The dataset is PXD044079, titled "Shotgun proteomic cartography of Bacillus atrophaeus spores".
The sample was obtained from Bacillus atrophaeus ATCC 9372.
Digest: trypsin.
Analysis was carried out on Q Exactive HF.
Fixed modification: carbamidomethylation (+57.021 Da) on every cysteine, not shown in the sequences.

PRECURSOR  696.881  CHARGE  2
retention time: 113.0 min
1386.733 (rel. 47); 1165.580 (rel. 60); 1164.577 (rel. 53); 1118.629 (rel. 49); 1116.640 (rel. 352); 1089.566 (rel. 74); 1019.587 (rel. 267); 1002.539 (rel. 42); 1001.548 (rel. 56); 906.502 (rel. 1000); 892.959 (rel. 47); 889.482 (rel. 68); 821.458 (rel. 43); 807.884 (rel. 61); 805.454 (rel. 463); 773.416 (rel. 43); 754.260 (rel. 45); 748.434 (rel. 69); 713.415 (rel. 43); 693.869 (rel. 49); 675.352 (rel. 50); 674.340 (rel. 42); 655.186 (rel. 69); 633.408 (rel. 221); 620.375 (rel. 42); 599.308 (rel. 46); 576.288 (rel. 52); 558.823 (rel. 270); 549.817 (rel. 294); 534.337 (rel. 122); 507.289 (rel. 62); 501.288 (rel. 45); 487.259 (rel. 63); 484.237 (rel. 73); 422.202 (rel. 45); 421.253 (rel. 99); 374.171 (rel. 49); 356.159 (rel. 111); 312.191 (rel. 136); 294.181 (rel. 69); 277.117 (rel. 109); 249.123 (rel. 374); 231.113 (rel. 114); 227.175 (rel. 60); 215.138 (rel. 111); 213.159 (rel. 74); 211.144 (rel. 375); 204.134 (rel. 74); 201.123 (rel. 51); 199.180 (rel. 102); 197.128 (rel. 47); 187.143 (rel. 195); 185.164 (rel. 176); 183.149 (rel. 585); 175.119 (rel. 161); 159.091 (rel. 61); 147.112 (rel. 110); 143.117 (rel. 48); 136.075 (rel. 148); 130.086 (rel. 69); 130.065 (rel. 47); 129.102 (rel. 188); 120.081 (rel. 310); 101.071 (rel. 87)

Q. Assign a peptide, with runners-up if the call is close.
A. EFPLTGDVIFVR
How sure: 99%
Other contenders: nothing close

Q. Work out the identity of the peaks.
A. 120.081 F immonium, 175.119 y1, 183.149 int. PL-CO, 185.164 int. VI-CO, 187.143 int. LT-CO, 197.128 int. LT-H2O, 211.144 int. PL, 213.159 int. VI, 215.138 int. LT, 249.123 a2, 277.117 b2, 294.181 int. PLT-H2O, 312.191 int. PLT, 356.159 b3-H2O, 374.171 b3, 421.253 y3, 484.237 int. PLTGD, 487.259 b4, 501.288 y9-H2O 2+, 534.337 y4, 549.817 y10-H2O 2+, 558.823 y10 2+, 633.408 y5, 748.434 y6, 805.454 y7, 889.482 y8-NH3, 906.502 y8, 1019.587 y9, 1116.640 y10

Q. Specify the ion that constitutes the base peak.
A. The ion y8 accounts for m/z 906.502: the last 8 residues (TGDVIFVR), charge 1+.

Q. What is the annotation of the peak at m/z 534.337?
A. The peak at m/z 534.337 belongs to y4, i.e. the last 4 residues (IFVR), charge 1+.

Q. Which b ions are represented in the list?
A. b2, b3 and b4.